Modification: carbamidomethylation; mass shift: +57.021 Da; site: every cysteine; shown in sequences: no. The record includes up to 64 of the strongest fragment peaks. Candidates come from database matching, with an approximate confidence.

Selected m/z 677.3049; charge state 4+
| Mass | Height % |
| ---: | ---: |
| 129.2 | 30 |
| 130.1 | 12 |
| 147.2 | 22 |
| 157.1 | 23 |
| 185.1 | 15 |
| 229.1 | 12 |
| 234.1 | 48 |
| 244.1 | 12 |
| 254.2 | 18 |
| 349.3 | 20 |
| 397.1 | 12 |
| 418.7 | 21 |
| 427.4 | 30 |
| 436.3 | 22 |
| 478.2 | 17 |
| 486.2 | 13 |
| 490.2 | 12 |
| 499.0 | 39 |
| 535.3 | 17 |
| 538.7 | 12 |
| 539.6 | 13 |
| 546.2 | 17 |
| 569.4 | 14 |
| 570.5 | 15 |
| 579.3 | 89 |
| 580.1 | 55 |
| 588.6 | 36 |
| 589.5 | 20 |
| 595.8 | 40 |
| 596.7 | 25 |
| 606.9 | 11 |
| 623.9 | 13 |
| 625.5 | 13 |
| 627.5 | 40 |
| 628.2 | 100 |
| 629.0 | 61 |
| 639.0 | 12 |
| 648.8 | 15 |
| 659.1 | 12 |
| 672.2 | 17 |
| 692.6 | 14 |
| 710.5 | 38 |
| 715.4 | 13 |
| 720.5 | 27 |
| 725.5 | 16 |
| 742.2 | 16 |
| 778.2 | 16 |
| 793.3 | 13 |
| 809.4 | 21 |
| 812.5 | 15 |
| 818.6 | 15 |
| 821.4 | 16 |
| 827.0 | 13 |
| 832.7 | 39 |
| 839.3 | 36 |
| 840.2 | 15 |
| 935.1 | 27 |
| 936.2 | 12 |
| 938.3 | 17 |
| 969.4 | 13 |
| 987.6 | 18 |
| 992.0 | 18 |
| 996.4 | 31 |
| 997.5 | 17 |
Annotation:
- 147.2: y(1)
- 234.1: y(2)
- 349.3: y(3)
- 436.3: y(4)
- 535.3: y(5)
- 987.6: y(9)
- 720.5: y(13)^2
- 778.2: y(14)^2
- 935.1: y(17)^2
- 185.1: b(2)
- 129.2: y(1)-18
- 254.2: b(3)-98
- 579.3: b(5)-18
- 821.4: b(7)-17
- 157.1: a(2)
- 627.5: y(11)^2 or b(6)-98
- 969.4: b(18)-98^2 or y(9)-18
Candidates: {"LAS[+79.9663]MNKIENADGEHEDVTHVSDSK": "secure"}
PTMs: phosphorylation on S3; Mass error: +9.8 ppm; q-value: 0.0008; Protein: MAP kinase kinase kinase SSK2 (SSK2, P53599); Order taken from the database: L1-A2, S3-I7, E8-A10, G12-E15, D16-H19

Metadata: Species: Saccharomyces cerevisiae. The enzyme used for digestion was trypsin. Instrument for these spectra: Orbitrap Fusion Lumos. The fragment scans are low resolution (about ±0.5 m/z).